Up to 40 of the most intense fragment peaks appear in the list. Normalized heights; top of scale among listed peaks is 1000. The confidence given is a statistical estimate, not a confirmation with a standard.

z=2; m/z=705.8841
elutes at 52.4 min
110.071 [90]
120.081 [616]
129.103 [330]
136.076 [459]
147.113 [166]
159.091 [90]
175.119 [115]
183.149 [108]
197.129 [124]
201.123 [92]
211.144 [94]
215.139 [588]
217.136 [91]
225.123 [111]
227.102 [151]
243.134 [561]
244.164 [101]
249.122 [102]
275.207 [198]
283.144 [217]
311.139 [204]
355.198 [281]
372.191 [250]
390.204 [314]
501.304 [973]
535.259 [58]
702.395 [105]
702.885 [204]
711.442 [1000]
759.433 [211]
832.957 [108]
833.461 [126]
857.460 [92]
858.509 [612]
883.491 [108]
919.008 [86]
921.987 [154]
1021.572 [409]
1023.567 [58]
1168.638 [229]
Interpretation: ELFYFPIPEKK (high, 99%)
Molecular formula: C71H103N13O17 | Monoisotopic mass: 1409.7595 Da | Mass error: -4.1 ppm | Intensity explained: 79% | Backbone bonds with an ion: 7 of 10 | Source protein: CMP-N-acetylneuraminate-beta-galactosamide-alpha-2,3-sialyltransferase 4 (ST3GAL4, Q11206) | Precursor neutral mass: 1409.754 Da
Ion assignments: 147.11 (y1), 275.21 (y2), 501.30 (y4), 711.44 (y6), 858.51 (y7), 1021.57 (y8), 1168.64 (y9), 243.13 (b2), 390.20 (b3), 129.10 (y1-H2O), 225.12 (b2-H2O), 372.19 (b3-H2O), 535.26 (b4-H2O), 215.14 (a2), 183.15 (internal PI-CO), 211.14 (internal PI), 227.10 (internal PE), 283.14 (internal FY-CO), 311.14 (internal FY), 355.20 (internal PEK), 120.08 (immonium F), 136.08 (immonium Y)

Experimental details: Organism: Homo sapiens. Ions fragmented via HCD.